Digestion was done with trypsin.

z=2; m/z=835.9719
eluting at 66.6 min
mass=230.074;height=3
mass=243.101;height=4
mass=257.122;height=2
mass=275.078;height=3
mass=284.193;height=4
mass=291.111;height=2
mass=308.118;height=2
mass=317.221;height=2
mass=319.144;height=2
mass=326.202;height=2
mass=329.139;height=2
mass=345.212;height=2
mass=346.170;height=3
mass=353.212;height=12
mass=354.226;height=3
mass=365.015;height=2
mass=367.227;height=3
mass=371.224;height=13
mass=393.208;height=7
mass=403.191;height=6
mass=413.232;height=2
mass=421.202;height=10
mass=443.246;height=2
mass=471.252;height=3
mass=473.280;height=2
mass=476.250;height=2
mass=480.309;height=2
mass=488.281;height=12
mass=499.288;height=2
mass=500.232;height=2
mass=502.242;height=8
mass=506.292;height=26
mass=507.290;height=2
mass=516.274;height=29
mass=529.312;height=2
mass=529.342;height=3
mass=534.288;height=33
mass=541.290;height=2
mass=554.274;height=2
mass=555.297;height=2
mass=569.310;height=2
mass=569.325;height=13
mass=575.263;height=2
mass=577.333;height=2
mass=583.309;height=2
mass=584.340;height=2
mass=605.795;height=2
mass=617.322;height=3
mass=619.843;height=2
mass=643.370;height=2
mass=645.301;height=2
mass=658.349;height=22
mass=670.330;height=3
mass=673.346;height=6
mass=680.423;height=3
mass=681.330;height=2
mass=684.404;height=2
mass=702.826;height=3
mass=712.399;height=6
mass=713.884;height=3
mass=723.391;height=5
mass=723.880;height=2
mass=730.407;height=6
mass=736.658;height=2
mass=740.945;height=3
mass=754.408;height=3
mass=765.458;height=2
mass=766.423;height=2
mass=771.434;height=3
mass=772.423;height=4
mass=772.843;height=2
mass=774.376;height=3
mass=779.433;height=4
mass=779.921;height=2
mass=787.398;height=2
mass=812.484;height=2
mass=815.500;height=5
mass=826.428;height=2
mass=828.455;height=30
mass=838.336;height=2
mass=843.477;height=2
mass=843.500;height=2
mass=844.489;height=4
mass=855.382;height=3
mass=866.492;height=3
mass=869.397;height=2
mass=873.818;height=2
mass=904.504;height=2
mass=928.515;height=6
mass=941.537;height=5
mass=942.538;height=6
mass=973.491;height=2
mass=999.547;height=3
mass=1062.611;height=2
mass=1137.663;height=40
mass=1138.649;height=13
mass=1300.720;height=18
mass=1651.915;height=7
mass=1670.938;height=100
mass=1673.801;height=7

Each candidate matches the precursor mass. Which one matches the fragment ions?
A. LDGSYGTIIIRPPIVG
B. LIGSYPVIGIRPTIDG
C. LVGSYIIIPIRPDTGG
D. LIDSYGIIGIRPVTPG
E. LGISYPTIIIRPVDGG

Answer: B, LIGSYPVIGIRPTIDG.

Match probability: 0.99
Assigned peaks: 284.193 b3, 353.212 b4-H2O, 371.224 b4, 502.242 y5, 506.292 a5, 516.274 b5-H2O, 534.288 b5, 569.325 y11++, 658.349 y6, 684.404 b13++, 712.399 b7-H2O, 713.884 y14-H2O++, 730.407 b7, 740.945 b14++, 754.408 y7-NH3, 771.434 y7, 779.433 y15++, 815.500 a8, 828.455 y8, 843.500 b8, 941.537 y9, 1137.663 y11, 1300.720 y12, 1670.938 parent